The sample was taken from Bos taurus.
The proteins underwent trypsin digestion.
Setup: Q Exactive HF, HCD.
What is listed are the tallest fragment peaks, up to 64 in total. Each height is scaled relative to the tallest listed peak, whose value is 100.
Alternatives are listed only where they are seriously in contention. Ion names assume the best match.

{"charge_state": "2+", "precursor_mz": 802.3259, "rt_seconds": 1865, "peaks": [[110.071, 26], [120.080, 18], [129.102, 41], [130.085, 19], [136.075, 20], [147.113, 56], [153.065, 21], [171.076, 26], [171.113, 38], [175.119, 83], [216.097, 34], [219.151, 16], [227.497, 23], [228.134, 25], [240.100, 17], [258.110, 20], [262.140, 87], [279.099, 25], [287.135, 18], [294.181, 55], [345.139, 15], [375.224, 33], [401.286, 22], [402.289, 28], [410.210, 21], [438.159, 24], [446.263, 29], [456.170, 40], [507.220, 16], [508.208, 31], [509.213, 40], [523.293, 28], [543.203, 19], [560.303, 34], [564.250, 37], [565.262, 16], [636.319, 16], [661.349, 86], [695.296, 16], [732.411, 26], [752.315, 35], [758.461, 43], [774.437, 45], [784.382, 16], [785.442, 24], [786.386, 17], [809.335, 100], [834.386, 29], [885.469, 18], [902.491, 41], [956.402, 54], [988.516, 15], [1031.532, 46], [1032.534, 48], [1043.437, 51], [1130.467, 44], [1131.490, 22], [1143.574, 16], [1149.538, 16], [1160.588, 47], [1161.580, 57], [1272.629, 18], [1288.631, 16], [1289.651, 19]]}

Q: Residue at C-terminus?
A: Arginine, written R.

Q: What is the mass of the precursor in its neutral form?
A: The neutral mass is 1602.637 Da, from (m/z − 1.00728) × 2.

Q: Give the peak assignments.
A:
809.335 y9
175.119 y1
956.402 y10
1043.437 y11
1130.467 y12
456.170 b5-18
564.250 y6
752.315 y8
171.076 a2
258.110 a3
543.203 b6-18
120.080 Imm-F
695.296 y7

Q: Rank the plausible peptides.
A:
1) (-17.03)-QSSSTSSFGGMGGGSMR (firm)
Probable second peptide in the scan: LGGSQEEQITNAIDK/2 at m/z 801.90, with y1 147.113, b2 171.113, b3 228.134, y2 262.140, y3 375.224, y5 560.303, y6 661.349, y7 774.437, y8 902.491, y9 1031.532, y11 1288.631